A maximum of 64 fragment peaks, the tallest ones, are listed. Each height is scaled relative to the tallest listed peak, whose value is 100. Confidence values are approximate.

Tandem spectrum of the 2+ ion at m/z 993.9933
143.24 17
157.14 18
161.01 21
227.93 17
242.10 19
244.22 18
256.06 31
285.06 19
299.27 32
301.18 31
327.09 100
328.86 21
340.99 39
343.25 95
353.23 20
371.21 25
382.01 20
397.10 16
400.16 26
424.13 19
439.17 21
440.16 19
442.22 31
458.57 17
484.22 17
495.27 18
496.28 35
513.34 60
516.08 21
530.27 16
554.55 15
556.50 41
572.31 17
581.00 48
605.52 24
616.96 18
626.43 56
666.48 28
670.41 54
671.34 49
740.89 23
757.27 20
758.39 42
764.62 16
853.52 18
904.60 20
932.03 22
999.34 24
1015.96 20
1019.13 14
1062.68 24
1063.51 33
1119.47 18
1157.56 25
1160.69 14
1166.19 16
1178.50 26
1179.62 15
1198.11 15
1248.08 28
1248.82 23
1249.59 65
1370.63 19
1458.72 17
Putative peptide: LAAALDAIADGTFSPDDPAR - 99%
PTMs: none
Elemental formula: C86H135N23O31
Error: +1.3 ppm
Explained intensity: 25%
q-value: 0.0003
Residues whose order the peaks leave open: L1-A3, L5-A7, I8-D10, G11-T12, P15-D17, P18-R20
Annotated peaks:
| m/z | ion |
|---|---|
| 343.25 | y3 |
| 670.41 | y6 |
| 757.27 | y7 |
| 904.60 | y8 |
| 1062.68 | y10 |
| 256.06 | b3 |
| 327.09 | b4 |
| 626.43 | b7 |
| 299.27 | a4 |
| 157.14 | a2 or y1-H2O |

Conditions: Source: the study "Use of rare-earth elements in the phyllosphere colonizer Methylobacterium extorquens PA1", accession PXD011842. Source organism: Methylorubrum extorquens PA1. The sample: strain: PA1; material: bacterial cells. Proteolysis was carried out with trypsin. Recorded with HCD fragmentation (instrument: Orbitrap Fusion). Fragment tolerance: 0.5 m/z.